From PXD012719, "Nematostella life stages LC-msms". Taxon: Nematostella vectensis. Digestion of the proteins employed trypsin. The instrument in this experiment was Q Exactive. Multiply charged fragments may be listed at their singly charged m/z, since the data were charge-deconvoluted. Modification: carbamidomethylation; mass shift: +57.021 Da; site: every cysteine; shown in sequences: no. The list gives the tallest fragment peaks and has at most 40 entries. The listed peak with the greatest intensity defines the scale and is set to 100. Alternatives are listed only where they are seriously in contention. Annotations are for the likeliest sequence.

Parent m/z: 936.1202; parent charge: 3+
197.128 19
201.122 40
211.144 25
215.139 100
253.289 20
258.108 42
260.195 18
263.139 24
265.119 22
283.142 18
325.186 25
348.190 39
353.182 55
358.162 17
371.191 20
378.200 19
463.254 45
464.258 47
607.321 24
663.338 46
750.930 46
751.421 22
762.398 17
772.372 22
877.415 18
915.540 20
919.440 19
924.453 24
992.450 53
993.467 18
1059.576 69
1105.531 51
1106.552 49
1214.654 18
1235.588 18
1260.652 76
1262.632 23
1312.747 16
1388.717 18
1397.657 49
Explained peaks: 197.13 = b_2-H2O, 215.14 = b_2, 348.19 = y_3, 358.16 = int. ELD, 378.20 = b_3, 663.34 = y_6, 762.40 = y_7, 877.42 = y_8, 992.45 = y_9, 1105.53 = y_10, 1262.63 = b_11, 1397.66 = y_12
Best hit: TIYIKDPTCGIFYELDDVSDLSNK
Confidence: fairly high
PTMs: only the fixed ones; Elemental formula: C125H192N28O43S; Monoisotopic mass: 2805.3419 Da; Cleavages seen: 10 of 23; Organism: Nematostella vectensis; Observed mass: 2805.339 Da